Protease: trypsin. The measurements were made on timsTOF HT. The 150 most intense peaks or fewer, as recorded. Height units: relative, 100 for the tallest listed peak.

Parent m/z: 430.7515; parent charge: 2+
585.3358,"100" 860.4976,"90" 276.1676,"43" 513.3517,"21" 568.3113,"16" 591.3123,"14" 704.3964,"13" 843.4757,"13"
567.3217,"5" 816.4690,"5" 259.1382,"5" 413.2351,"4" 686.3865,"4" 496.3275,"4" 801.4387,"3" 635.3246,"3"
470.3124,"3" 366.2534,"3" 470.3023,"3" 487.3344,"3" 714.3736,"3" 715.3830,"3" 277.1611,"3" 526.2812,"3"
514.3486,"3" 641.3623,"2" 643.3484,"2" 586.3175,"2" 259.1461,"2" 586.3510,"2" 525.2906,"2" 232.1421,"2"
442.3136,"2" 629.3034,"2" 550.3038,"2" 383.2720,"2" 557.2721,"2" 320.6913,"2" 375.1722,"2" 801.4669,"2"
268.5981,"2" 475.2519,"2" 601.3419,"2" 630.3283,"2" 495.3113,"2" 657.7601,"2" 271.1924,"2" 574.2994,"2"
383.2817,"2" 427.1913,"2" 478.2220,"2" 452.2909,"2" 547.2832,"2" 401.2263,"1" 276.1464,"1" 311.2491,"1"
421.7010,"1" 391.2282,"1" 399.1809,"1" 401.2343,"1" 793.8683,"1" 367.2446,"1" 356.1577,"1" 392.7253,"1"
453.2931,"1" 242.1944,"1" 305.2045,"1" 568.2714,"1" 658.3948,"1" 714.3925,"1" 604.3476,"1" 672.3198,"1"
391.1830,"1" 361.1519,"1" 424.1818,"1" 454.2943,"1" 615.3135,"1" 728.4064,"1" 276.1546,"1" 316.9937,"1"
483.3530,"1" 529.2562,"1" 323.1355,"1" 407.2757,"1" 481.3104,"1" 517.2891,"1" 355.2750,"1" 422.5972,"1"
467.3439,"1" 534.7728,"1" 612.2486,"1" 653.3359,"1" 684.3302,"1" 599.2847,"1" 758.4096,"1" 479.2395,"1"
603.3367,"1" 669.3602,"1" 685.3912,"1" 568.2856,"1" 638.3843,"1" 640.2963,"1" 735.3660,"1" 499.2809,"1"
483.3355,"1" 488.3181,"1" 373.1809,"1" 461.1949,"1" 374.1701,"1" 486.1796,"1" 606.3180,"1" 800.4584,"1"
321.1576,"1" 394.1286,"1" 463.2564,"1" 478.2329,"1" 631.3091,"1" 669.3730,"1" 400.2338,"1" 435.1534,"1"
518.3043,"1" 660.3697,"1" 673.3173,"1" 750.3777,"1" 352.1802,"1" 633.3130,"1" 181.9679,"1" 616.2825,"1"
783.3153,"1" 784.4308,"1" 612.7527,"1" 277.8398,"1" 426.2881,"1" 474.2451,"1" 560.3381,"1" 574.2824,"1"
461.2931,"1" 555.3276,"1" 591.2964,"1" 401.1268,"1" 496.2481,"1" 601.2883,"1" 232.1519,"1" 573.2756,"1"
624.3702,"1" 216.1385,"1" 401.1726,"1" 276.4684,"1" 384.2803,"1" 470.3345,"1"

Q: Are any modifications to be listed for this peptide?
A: No, there is none to report.

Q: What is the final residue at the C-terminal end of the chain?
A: Arginine, i.e. R.

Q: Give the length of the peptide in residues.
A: Number of residues: 7.

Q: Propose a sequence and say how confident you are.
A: RILSDTR
Confidence: secure
Other contenders: none

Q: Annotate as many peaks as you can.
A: 242.1944 a2+, 259.1382 y2-NH3+, 276.1676 y2+, 366.2534 b3-NH3+, 373.1809 y3-H2O+, 374.1701 y3-NH3+, 383.2720 b3+, 442.3136 a4+, 461.1949 y4-NH3+, 470.3124 b4+, 478.2220 y4+, 567.3217 b5-H2O+, 568.3113 b5-NH3+, 574.2824 y5-NH3+, 585.3358 b5+, 591.3123 y5+, 658.3948 a6+, 669.3602 b6-NH3+, 686.3865 b6+, 704.3964 y6+, 860.4976 prec+